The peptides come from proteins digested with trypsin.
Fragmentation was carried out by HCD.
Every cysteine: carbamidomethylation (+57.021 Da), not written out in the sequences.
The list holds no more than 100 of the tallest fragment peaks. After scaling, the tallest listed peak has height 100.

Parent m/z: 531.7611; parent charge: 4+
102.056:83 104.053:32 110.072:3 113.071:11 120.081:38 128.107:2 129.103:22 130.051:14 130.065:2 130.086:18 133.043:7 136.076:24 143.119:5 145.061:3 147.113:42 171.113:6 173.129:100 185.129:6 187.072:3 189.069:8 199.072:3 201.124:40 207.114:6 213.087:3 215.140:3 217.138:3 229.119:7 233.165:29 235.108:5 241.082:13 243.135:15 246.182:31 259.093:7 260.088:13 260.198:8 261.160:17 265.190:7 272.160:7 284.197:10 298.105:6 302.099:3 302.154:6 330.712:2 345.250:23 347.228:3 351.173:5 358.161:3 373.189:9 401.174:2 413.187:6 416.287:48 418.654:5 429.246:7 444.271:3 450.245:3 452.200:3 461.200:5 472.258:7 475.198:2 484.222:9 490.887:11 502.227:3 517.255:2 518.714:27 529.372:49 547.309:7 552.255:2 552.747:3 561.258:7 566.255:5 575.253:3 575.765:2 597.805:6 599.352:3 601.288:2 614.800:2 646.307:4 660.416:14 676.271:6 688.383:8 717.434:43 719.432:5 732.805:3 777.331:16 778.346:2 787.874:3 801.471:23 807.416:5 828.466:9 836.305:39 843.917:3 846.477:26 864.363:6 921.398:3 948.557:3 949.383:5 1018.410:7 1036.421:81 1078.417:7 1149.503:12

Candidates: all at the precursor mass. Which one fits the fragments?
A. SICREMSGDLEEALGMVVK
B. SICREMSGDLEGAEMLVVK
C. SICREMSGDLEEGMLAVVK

C, which is SICREMSGDLEEGMLAVVK. Tally of matched b and y ions: 17 for A, 16 for B and 23 for C.

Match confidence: 99%
Peaks accounted for:
imm. E: 102.056
imm. M: 104.053
y1-H2O: 129.103
y1-NH3: 130.086
imm. C(cam): 133.043
AV-CO internal: 143.119
SG internal: 145.061
y1: 147.113
AV internal: 171.113
y3++: 173.129
LA internal: 185.129
EG internal: 187.072
GM internal: 189.069
b2: 201.124
LE-CO internal: 215.140
DL internal: 229.119
EE-H2O internal: 241.082
LE internal: 243.135
y2: 246.182
EE internal: 259.093
SGD internal: 260.088
y5++: 265.190
LAV internal: 284.197
GML internal: 302.154
y6++: 330.712
y3: 345.250
DLE internal: 358.161
GMLA internal: 373.189
y4: 416.287
b8-H2O++: 452.200
b8++: 461.200
b4: 517.255
b9++: 518.714
y5: 529.372
b10-H2O++: 566.255
b10++: 575.253
b5: 646.307
y6: 660.416
y7: 717.434
b13++: 732.805
b6: 777.331
y8-H2O: 828.466
y8: 846.477
b7: 864.363
b8: 921.398
b9-H2O: 1018.410
b9: 1036.421
b10: 1149.503